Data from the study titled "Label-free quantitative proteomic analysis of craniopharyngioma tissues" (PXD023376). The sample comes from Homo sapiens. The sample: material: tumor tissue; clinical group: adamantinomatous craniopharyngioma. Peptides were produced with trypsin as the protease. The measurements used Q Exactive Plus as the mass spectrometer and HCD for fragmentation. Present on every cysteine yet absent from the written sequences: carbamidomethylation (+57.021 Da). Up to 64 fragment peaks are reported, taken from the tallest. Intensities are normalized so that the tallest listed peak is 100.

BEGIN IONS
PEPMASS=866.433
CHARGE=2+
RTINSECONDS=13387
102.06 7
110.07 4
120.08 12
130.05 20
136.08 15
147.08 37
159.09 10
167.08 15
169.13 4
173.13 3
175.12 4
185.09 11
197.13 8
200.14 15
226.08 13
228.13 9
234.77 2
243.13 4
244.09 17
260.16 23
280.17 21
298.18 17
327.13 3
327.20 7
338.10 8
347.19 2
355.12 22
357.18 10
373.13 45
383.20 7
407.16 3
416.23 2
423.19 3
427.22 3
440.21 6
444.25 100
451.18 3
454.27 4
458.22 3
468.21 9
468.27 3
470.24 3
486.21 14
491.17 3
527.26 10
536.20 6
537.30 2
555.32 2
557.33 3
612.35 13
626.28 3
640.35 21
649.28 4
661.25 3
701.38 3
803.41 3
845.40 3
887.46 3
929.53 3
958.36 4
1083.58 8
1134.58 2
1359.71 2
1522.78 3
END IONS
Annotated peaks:
* 147.08 = y1
* 260.16 = y2
* 347.19 = y3
* 444.25 = y4
* 557.33 = y5
* 701.38 = y7
* 887.46 = y8
* 1083.58 = y10
* 244.09 = b2
* 373.13 = b3
* 486.21 = b4
* 649.28 = b5
* 845.40 = b7
* 130.05 = y1-NH3
* 243.13 = y2-NH3
* 427.22 = y4-NH3
* 226.08 = b2-H2O
* 355.12 = b3-H2O
* 468.21 = b4-H2O
* 102.06 = a1
* 458.22 = a4
* 167.08 = PS-H2O internal
* 169.13 = PV-CO internal
* 185.09 = PS internal
* 197.13 = PV internal
* 280.17 = LPS-H2O internal
* 298.18 = LPS internal
* 357.18 = NEI internal
* 383.20 = PVW internal
* 470.24 = PVWS internal
* 527.26 = PVWSG internal
* 640.35 = PVWSGL internal
* 136.08 = imm. Y
* 159.09 = imm. W
ID: ENEIYPVWSGLPSLQ (0.99)
Modifications: none; Monoisotopic mass: 1730.8516 Da; Intensity explained: 78%; Cleavages seen: 11 of 14; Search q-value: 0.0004; Source protein: Prolactin (PRL, P01236); Protein positions: 171-185; Protein's organism: Homo sapiens; Measured neutral mass: 1730.851 Da; Order not fixed by the main ion series: E1-N2, P6-V7, S9-G10